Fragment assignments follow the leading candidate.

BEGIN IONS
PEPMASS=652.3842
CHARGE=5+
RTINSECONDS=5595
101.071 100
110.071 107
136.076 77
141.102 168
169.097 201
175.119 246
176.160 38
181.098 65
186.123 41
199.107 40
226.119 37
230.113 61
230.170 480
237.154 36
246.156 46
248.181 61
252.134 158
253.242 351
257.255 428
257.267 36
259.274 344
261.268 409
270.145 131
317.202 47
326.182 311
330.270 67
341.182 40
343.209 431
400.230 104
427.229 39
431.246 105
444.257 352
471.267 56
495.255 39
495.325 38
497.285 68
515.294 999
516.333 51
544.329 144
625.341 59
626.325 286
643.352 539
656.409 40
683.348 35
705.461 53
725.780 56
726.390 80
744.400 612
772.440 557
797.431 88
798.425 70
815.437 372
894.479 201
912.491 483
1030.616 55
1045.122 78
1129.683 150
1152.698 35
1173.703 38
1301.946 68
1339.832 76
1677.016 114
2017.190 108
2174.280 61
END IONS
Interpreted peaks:
| m/z | ion |
|---|---|
| 175.119 | y1 |
| 246.156 | y2 |
| 343.209 | y3 |
| 444.257 | y4 |
| 515.294 | y5 |
| 643.352 | y6 |
| 744.400 | y7 |
| 815.437 | y8 |
| 912.491 | y9 |
| 317.202 | b1 |
| 431.246 | b2 |
| 544.329 | b3 |
| 772.440 | b5 |
| 1339.832 | b8 |
| 1173.703 | b16^2+ |
| 326.182 | y3-NH3 |
| 427.229 | y4-NH3 |
| 497.285 | y5-H2O |
| 625.341 | y6-H2O |
| 626.325 | y6-NH3 |
| 726.390 | y7-H2O |
| 797.431 | y8-H2O |
| 894.479 | y9-H2O |
| 516.333 | a3 |
| 141.102 | internal PA-CO |
| 169.097 | internal PA |
| 181.098 | internal PT-H2O |
| 199.107 | internal PT |
| 230.113 | internal TQ |
| 252.134 | internal PTA-H2O |
| 270.145 | internal PTA |
| 341.182 | internal PTAA |
| 495.325 | internal HK(+229.16) |
| 705.461 | internal K(+229.16)PIH |
| 101.071 | immonium Q |
| 110.071 | immonium H |
| 230.170 | whole tag |
Peptide candidates:
* (+229.16)-SNILDK(+229.16)PIHK(+229.16)PTAAATPATQATPAR (99%)
PTMs: a TMT 6/10/11-plex tag on the N-terminus, a TMT 6/10/11-plex tag on K6 and a TMT 6/10/11-plex tag on K10
Molecular formula: C136[13C]12H248N37[15N]3O41
Intensity explained: 72%
Bond coverage: 14 of 24
Organism: Mytilus galloprovincialis

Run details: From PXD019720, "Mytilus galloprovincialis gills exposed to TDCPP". Sample origin: Mytilus galloprovincialis. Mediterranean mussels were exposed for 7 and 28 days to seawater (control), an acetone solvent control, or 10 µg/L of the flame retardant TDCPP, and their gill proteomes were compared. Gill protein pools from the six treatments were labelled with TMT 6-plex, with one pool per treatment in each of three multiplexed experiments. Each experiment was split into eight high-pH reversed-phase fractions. Conditions of this sample: run type: fraction series; material: gills; mixed conditions: control, solvent control (acetone) and TDCPP 10 µg/L at 7 and 28 days; extract: high pH reversed-phase peptide fraction; fraction: fraction 8. Digestion enzyme: trypsin. Measured on LTQ Orbitrap Elite.